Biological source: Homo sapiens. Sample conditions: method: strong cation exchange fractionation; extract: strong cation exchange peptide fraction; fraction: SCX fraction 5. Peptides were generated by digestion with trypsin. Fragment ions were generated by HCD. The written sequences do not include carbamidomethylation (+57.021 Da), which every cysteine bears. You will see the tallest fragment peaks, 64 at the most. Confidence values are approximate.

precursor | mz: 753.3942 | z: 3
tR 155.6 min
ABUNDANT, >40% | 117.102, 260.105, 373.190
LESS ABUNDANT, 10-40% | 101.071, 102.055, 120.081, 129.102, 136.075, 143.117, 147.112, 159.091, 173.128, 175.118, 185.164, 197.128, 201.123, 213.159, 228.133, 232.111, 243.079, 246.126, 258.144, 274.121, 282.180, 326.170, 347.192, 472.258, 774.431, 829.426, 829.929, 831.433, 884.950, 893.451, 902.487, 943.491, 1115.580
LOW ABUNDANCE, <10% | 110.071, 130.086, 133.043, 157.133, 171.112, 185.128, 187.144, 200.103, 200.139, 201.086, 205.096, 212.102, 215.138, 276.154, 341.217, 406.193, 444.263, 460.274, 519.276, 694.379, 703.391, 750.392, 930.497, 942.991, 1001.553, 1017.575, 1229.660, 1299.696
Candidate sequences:
#1 VCLVQGTAEALNAVHSFIAEK with an M+1 precursor | 0.90
Modified residues: only the fixed ones
Formula: C99H161N27O31S
Monoisotopic mass: 2256.1573 Da
Protein match: RNA-binding protein Nova-2 (NOVA2, Q9UNW9)
Species: Homo sapiens
Measured neutral mass: 2257.161 Da (M+1 peak)
Peak identities: 260.105 = b2; 373.190 = b3; 120.081 = immonium F; 129.102 = y1-H2O; 147.112 = y1; 884.950 = y17-NH3²⁺; 347.192 = y3; 246.126 = internal-CL-CO; 1115.580 = y10; 893.451 = y17²⁺; 185.164 = internal-LV-CO; 232.111 = a2; 831.433 = y7; 143.117 = internal-AV-CO; 228.133 = internal-VQ; 101.071 = immonium Q; 829.426 = b8; 274.121 = internal-CL; 213.159 = internal-LV; 102.055 = immonium E; 943.491 = y18²⁺ M+1; 472.258 = b4; 258.144 = y2-H2O; 110.071 = immonium H; 930.497 = y8; 130.086 = y1-NH3; 157.133 = internal-AL-CO; 694.379 = y6; 133.043 = immonium C(cam); 942.991 = y18²⁺; 1299.696 = y12; 276.154 = y2; 185.128 = internal-AL; 341.217 = internal-LVQ; 460.274 = y4; 444.263 = a4; 200.139 = internal-VQ-CO; 171.112 = internal-AV; 750.392 = y14²⁺; 201.086 = internal-AE